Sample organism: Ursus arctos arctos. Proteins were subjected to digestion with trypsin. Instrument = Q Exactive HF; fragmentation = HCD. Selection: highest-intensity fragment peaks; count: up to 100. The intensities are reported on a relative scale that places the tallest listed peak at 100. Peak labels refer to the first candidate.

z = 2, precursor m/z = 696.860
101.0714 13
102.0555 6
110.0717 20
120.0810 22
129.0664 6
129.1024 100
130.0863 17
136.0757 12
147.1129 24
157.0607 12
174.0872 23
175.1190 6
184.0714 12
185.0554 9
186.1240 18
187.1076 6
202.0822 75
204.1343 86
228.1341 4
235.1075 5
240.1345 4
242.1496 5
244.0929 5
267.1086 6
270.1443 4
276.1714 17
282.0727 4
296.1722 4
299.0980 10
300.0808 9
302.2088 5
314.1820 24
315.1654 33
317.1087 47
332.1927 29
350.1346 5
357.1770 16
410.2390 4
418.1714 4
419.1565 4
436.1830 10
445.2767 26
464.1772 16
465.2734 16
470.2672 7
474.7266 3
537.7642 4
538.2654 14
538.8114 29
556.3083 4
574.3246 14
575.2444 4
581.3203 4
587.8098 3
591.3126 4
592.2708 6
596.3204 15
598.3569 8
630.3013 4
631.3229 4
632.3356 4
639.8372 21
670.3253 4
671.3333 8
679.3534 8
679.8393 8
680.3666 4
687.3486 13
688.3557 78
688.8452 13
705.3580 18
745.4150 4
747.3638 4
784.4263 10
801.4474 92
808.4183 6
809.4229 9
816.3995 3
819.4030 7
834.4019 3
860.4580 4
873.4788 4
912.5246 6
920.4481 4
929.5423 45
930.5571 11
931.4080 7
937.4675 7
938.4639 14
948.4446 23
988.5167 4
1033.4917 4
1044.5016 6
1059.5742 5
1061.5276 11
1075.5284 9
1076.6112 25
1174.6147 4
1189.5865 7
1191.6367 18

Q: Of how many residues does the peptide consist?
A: Its length is 12 residues.

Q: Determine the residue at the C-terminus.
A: It is lysine (K).

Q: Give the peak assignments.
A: 101.0714 imm(Q), 102.0555 imm(E), 120.0810 imm(F), 129.1024 y1-H2O, 130.0863 y1-NH3, 147.1129 y1, 174.0872 a2, 184.0714 b2-H2O, 185.0554 b2-NH3, 186.1240 y2-H2O, 187.1076 y2-NH3, 202.0822 b2, 204.1343 y2, 228.1341 int. LN, 242.1496 int. LQ, 244.0929 int. NE, 276.1714 int. FK, 299.0980 b3-H2O, 300.0808 b3-NH3, 314.1820 y3-H2O, 315.1654 y3-NH3, 317.1087 b3, 332.1927 y3, 350.1346 int. SDF, 357.1770 int. LNE, 436.1830 a4, 445.2767 y4, 464.1772 b4, 465.2734 y8++, 474.7266 b8++, 538.8114 y9++, 556.3083 y5-H2O, 574.3246 y5, 575.2444 b5-NH3, 587.8098 y10-NH3++, 592.2708 b5, 596.3204 y10++, 631.3229 y11-NH3++, 639.8372 y11++, 671.3333 y6-NH3, 687.3486 b6-H2O, 688.3557 y6, 705.3580 b6, 784.4263 y7-NH3, 801.4474 y7, 819.4030 b7, 920.4481 a8, 929.5423 y8, 931.4080 b8-NH3, 948.4446 b8, 1044.5016 b9-NH3, 1059.5742 y9-NH3, 1061.5276 b9, 1076.6112 y9, 1174.6147 y10-NH3, 1189.5865 b10, 1191.6367 y10

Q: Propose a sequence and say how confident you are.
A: NSDFKLNELQGK (prob. 99%)

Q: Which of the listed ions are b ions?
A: b2, b3, b4, b5, b6, b7, b8, b9 and b10.

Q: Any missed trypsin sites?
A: 1 skipped, after K5.

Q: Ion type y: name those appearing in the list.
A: y1, y2, y3, y4, y5, y6, y7, y8, y9, y10 and y11.

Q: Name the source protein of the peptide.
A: Serotransferrin (TF, A0A452RUE7, Ursus americanus), residues 123 to 134; number of other genes with the same peptide: 2.